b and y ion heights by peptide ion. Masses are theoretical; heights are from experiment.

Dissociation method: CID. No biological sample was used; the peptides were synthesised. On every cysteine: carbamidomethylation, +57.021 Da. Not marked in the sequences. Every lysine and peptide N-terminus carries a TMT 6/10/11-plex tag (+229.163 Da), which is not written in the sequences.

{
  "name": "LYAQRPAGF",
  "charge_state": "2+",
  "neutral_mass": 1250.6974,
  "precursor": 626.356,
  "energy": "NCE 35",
  "peaks": [[909.46,999,"y8"],[431.26,639,"b5^2"],[506.32,440,"b2"],[343.25,430,"b1"],[746.39,360,"y7"],[577.35,340,"b3"],[705.41,320,"b4"],[391.20,300,"y4"],[543.82,280,"b8^2"],[861.51,180,"b5"],[515.31,130,"b7^2"],[547.30,100,"y5"],[675.36,90,"y6"],[479.79,50,"b6^2"],[223.11,40,"y2"],[294.14,30,"y3"],[373.70,10,"y7^2"]]
}

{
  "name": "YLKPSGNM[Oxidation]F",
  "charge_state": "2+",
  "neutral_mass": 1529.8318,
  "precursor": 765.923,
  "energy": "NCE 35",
  "peaks": [[683.38,999,"b8^2"],[863.58,999,"b3"],[668.27,609,"y6"],[609.87,380,"b7^2"],[393.23,230,"b1"],[506.32,210,"b2"],[1025.53,170,"y7"],[1138.61,160,"y8"],[524.33,120,"b5^2"],[552.84,90,"b6^2"],[480.82,40,"b4^2"],[571.22,40,"y5"],[1047.66,40,"b5"],[313.12,30,"y2"],[960.63,30,"b4"],[1218.72,30,"b7"],[427.16,20,"y3"],[513.27,20,"y7^2"],[569.81,20,"y8^2"],[1104.68,20,"b6"],[484.19,10,"y4"],[1365.76,10,"b8"]]
}

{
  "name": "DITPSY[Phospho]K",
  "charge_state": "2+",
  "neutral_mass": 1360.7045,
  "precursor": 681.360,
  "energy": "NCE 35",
  "peaks": [[803.39,999,"y4"],[559.33,769,"b3"],[345.20,569,"b1"],[458.28,569,"b2"],[904.44,539,"y5"],[1017.52,230,"y6"],[619.31,110,"y2"],[706.34,90,"y3"],[376.28,80,"y1"],[743.41,30,"b5"],[402.20,20,"y4^2"],[986.44,20,"b6"]]
}

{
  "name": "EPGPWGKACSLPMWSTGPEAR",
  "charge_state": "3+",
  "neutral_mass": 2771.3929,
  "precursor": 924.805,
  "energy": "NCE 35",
  "peaks": [[1207.60,999,"y20^2"],[1131.53,779,"y10"],[821.44,480,"b11^2"],[903.43,400,"y8"],[1264.13,290,"b19^2"],[359.21,230,"b1"],[764.90,180,"b10^2"],[1299.65,110,"b20^2"],[717.35,100,"y7"],[935.49,100,"b13^2"],[989.00,100,"y16^2"],[605.85,90,"b7^2"],[721.39,90,"b9^2"],[1130.56,80,"y18^2"],[641.37,70,"b8^2"],[1331.64,70,"y12"],[1028.53,60,"b14^2"],[1151.08,60,"b17^2"],[1244.61,60,"y11"],[1562.71,60,"y14"],[630.32,50,"y6"],[1072.05,50,"b15^2"],[1491.67,50,"y13"],[529.27,40,"y5"],[796.42,40,"b5"],[853.44,40,"b6"],[869.97,40,"b12^2"],[960.49,40,"y15^2"],[1122.57,40,"b16^2"],[1159.07,40,"y19^2"],[513.29,30,"b3"],[1034.47,30,"y9"],[1082.04,30,"y17^2"],[1199.61,30,"b18^2"],[1641.88,30,"b11"],[472.25,20,"y4"],[1210.70,20,"b7"],[1281.74,20,"b8"],[456.27,10,"b2"],[566.27,10,"y10^2"],[781.86,10,"y14^2"]]
}

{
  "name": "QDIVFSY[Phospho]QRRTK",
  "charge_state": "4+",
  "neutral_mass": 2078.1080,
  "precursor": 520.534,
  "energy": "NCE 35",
  "peaks": [[697.86,999,"y8^2"],[465.58,509,"y8^3"],[624.33,470,"y7^2"],[586.34,400,"b3"],[685.41,270,"b4"],[473.26,220,"b2"],[498.60,190,"y9^3"],[580.81,140,"y6^2"],[459.30,120,"y5^2"],[747.40,120,"y9^2"],[536.29,90,"y10^3"],[574.64,50,"y11^3"],[376.28,30,"y1"],[477.32,30,"y2"],[832.48,30,"b5"],[358.23,20,"b1"],[387.54,20,"y6^3"],[534.94,20,"b10^3"],[317.22,10,"y3^2"],[395.27,10,"y4^2"]]
}